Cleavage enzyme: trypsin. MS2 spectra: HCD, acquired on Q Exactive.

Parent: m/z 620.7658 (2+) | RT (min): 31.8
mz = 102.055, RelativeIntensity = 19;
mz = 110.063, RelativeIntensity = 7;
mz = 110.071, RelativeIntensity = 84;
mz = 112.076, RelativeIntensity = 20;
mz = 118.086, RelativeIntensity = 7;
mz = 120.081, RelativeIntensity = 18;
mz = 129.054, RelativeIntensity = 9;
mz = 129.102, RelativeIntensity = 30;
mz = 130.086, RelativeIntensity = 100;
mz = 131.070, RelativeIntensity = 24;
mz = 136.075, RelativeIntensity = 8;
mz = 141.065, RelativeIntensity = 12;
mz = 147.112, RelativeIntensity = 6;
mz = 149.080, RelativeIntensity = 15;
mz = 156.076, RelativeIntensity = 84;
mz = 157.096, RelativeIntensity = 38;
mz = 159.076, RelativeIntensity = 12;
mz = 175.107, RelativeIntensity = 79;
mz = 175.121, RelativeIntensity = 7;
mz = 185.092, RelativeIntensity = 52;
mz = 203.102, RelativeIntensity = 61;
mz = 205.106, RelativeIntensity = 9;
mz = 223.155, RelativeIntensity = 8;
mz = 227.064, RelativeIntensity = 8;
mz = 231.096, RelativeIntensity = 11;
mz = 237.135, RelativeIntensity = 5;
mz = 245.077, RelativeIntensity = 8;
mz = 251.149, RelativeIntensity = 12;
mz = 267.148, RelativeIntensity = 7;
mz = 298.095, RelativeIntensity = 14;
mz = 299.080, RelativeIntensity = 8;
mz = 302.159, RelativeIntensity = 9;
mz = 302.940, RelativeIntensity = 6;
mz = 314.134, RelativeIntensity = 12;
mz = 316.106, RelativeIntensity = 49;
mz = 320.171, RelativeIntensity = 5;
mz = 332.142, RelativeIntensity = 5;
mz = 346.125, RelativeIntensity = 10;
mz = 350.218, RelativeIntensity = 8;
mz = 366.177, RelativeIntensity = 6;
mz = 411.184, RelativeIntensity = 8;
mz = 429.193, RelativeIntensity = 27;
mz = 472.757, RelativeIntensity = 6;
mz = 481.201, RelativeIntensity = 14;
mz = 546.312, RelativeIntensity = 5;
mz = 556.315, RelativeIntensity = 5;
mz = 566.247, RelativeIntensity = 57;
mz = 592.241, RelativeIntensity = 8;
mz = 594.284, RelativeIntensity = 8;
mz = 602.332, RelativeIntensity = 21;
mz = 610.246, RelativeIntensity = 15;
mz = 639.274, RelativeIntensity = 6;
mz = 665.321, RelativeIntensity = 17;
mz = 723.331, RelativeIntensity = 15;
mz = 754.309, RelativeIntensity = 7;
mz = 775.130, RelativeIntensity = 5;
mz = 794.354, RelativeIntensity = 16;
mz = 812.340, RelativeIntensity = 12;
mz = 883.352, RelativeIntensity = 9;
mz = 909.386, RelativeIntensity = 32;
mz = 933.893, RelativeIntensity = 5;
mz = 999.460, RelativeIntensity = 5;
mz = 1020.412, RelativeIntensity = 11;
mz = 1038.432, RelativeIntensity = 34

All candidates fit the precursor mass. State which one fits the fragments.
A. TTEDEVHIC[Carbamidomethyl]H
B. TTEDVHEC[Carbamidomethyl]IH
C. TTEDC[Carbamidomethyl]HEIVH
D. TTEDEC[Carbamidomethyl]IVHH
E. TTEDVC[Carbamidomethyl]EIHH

A, that is, TTEDEVHIC[Carbamidomethyl]H. Looking at matched b and y ions, we get 11 for A, 8 for B, 6 for C, 7 for D and 6 for E.

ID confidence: almost certain, 99%
Annotated peaks: 102.055: Imm-E, 110.071: Imm-H, 156.076: y1, 175.107: a2, 185.092: b2-H2O, 203.102: b2, 223.155: internal-HI-CO, 227.064: internal-ED-H2O, 231.096: internal-TE, 237.135: internal-VH, 245.077: internal-ED, 251.149: internal-HI, 298.095: y2-H2O, 314.134: b3-H2O, 316.106: y2, 332.142: b3, 346.125: internal-TED, 350.218: internal-VHI, 366.177: internal-EVH, 429.193: y3, 481.201: internal-DEVH, 566.247: y4, 665.321: y5, 794.354: y6, 812.340: b7, 909.386: y7, 1020.412: y8-H2O, 1038.432: y8